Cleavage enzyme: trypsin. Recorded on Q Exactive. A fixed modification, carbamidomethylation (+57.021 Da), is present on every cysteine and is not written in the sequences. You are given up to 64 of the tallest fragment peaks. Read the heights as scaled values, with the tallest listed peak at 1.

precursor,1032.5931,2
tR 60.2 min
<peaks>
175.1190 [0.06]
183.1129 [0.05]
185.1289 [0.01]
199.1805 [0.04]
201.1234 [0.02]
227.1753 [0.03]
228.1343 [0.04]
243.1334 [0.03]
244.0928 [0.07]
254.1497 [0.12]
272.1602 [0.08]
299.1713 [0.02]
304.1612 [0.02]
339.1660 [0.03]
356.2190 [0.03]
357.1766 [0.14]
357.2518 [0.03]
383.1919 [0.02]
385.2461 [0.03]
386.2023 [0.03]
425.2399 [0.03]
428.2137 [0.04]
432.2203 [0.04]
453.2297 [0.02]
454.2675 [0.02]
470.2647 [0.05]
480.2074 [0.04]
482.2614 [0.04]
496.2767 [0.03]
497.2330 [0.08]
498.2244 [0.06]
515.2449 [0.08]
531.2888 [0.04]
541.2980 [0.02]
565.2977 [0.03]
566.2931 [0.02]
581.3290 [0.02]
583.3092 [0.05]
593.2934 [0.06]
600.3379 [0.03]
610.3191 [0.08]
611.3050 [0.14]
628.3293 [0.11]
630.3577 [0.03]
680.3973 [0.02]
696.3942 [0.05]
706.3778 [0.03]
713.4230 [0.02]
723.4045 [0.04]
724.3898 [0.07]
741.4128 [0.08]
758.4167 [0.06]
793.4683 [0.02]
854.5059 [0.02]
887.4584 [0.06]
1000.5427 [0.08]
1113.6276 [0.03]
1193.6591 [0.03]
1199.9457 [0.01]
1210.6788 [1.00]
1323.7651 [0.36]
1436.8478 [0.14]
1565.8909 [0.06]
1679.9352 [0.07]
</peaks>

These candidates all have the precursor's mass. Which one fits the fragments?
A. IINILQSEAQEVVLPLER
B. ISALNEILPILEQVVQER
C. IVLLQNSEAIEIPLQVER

B. Compare the matched b and y ions: 3 for A, 20 for B and 7 for C.

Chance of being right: 0.99
Fragment assignments: 175.1190 y1, 183.1129 b2-H2O, 185.1289 int. AL, 199.1805 int. IL-CO, 201.1234 b2, 227.1753 int. IL, 228.1343 int. LN, 243.1334 int. EI, 244.0928 int. NE, 254.1497 b3-H2O, 272.1602 b3, 299.1713 int. ALN, 304.1612 y2, 339.1660 int. LNE-H2O, 356.2190 int. EIL, 357.1766 int. LNE, 357.2518 a4, 385.2461 b4, 386.2023 int. SALN, 428.2137 int. ALNE, 432.2203 y3, 470.2647 int. LNEI, 482.2614 b5-NH3, 531.2888 y4, 581.3290 int. PILEQ, 600.3379 a6, 610.3191 b6-H2O, 611.3050 b6-NH3, 628.3293 b6, 630.3577 y5, 680.3973 int. PILEQV, 713.4230 a7, 723.4045 b7-H2O, 724.3898 b7-NH3, 741.4128 b7, 758.4167 y6, 854.5059 b8, 887.4584 y7, 1000.5427 y8, 1113.6276 y9, 1193.6591 y10-NH3, 1210.6788 y10, 1323.7651 y11, 1436.8478 y12, 1565.8909 y13, 1679.9352 y14